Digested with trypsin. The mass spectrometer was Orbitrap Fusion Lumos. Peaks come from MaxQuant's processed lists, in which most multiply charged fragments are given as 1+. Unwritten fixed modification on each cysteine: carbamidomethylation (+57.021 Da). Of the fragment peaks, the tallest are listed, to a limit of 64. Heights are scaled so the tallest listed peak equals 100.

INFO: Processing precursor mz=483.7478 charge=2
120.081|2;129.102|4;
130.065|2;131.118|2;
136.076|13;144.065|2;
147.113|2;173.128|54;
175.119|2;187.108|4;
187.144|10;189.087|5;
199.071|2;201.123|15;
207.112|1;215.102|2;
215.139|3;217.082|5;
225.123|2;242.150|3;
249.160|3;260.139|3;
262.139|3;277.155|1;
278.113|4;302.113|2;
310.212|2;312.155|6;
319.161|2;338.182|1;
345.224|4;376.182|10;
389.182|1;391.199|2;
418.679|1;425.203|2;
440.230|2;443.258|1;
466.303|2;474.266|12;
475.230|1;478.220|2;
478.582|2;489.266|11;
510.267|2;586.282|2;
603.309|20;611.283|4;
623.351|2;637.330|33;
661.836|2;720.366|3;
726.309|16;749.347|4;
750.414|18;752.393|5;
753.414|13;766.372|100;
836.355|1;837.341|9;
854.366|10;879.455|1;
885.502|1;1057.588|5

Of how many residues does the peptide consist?
9 residues.

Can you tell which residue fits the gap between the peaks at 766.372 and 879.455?
Observed 113.083, residue mass 113.084, matched to leucine or isoleucine (L/I).

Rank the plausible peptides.
1) SLYNLGGS(fo)K: fairly high

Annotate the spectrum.
y1-H2O at 129.102, imm Y at 136.076, y1 at 147.113, a2 at 173.128, b2 at 201.123, internal-LY-CO at 249.160, y2 at 262.139, internal-LY at 277.155, internal-YN at 278.113, y3 at 319.161, y4 at 376.182, internal-LYN at 391.199, y8^2 at 440.230, parent-NH3^2 at 475.230, y5 at 489.266, y6-NH3 at 586.282, y6 at 603.309, y7-NH3 at 749.347, y7 at 766.372, y8 at 879.455

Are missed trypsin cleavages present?
Zero missed sites.

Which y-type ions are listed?
y1, y2, y3, y4, y5, y6, y7 and y8.